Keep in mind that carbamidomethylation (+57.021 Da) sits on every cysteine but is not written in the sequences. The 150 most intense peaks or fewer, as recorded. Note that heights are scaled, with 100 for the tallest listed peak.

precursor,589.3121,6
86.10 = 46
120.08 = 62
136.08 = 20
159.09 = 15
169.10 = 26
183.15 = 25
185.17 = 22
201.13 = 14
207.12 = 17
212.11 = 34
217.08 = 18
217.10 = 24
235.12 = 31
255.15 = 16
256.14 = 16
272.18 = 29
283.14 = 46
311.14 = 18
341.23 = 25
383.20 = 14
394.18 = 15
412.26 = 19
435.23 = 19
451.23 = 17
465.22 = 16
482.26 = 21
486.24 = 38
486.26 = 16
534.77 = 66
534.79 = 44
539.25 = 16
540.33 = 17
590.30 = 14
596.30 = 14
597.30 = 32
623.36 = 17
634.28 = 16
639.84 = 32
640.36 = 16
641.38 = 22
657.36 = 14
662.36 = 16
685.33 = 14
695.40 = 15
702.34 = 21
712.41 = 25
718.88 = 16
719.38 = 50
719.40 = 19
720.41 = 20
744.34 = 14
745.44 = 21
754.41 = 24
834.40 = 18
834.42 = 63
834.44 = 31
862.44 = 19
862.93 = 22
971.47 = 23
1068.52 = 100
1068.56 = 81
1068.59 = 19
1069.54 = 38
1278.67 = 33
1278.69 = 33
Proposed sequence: VIQAQTAFSANPANPAILSEASAPIPHDGNLYPR (probable, 90%)
PTMs: none; Source protein: Syntenin-1 (SDCBP, O00560); Residues: 15-48; Species: Homo sapiens; Observed mass: 3529.829 Da; Residues the ladder does not order: V1-Q3, F8-L18, S19-A21, S22-A23, P24-I25, N30-L31, P33-R34
Ions assigned:
ion	m/z
y2+	272.18
y3+	435.23
y5+	662.36
y6+	719.38
y7+	834.42
y8+	971.47
y8++	486.24
y9+	1068.52
y9++	534.77
y11+	1278.67
y11++	639.84
y13++	718.88
y16++	862.44
b3+	341.23
b4+	412.26
b5+	540.33
b6+	641.38
b7+	712.41
y2-NH3+	255.15
b6-H2O+	623.36
L/I immonium	86.10
F immonium	120.08
Y immonium	136.08

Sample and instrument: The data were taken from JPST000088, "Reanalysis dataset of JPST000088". The sample was sourced from Homo sapiens. Digested with trypsin. For these measurements the instrument was TripleTOF 5600.